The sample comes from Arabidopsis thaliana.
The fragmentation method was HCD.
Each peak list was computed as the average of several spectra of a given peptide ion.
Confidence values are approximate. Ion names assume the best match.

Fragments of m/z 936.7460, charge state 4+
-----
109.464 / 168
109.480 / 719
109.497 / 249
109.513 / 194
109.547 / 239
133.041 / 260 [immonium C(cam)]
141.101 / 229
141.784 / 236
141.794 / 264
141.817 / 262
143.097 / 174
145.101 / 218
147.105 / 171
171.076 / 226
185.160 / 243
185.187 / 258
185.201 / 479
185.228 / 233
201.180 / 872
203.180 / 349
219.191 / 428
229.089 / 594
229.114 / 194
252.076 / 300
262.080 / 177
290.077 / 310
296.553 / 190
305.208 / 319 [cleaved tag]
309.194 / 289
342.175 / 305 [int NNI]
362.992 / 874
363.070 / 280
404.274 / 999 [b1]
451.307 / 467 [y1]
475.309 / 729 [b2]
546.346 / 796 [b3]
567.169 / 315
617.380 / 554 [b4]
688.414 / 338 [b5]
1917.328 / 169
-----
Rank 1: [+304.2054]-VAAAAGGTVQTSVNNIIDEVLGTC[+57.0215]EIFEEK[+304.2054] - weak